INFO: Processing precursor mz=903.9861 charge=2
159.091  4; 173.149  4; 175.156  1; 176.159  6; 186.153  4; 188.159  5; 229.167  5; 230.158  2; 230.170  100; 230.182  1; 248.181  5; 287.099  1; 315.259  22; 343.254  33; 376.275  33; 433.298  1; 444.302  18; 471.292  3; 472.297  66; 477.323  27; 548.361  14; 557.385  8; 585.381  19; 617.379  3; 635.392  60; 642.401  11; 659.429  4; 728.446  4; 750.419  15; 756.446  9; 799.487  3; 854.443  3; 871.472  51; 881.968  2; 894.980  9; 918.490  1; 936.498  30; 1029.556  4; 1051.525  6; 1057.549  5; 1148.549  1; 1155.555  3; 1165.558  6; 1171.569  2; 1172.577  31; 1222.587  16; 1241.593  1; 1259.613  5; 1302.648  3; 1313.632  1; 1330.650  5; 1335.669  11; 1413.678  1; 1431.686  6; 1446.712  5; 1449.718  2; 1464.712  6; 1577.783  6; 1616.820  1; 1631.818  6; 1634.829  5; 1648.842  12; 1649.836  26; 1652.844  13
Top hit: [TMT6plex]-LELGNDWDSATK[TMT6plex] [0.99]
Elemental formula: C74[13C]8H129N17[15N]2O26 | Matched intensity: 84% | Bond coverage: 11 of 11 | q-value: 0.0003 | Protein match: Protein mono-ADP-ribosyltransferase PARP4 (PARP4, Q9UKK3)
Fragment matches:
| m/z | ion |
|---|---|
| 230.170 | cleaved tag |
| 472.297 | b2 |
| 635.392 | y4 |
| 871.472 | b6 |
| 343.254 | b1 |
| 376.275 | y1 |
| 1172.577 | b8 |
| 936.498 | y6 |
| 477.323 | y2 |
| 315.259 | a1 |
| 585.381 | b3 |
| 444.302 | a2 |
| 1222.587 | y9 |
| 750.419 | y5 |
| 548.361 | y3 |
| 642.401 | b4 |
| 1335.669 | y10 |
| 756.446 | b5 |
| 894.980 | p-18^2 |
| 557.385 | a3 |
| 1464.712 | y11 |
| 1051.525 | y7 |
| 1165.558 | y8 |
| 1431.686 | b11 |
| 1259.613 | b9 |
| 1446.712 | y11-18 |
| 1057.549 | b7 |
| 1330.650 | b10 |
| 728.446 | a5 |
| 1029.556 | a7 |
| 159.091 | immonium W |
| 1302.648 | a10 |
| 1155.555 | b8-17 |
| 854.443 | b6-17 |
| 617.379 | y4-18 |
| 1241.593 | b9-18 |
| 918.490 | y6-18 |
| 1413.678 | b11-18 |
| 287.099 | int(GND) |
| 1148.549 | y8-17 |

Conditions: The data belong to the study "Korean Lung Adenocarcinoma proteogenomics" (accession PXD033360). Sample: Homo sapiens. Conditions of this sample: material: lung tissue; clinical group: never-smoker lung adenocarcinoma without EGFR or ALK alteration; extract: tryptic peptides, high-pH reversed-phase fraction, global proteome; fraction: 14. Proteins were cut into peptides with trypsin. Recorded with HCD fragmentation (instrument: Q Exactive).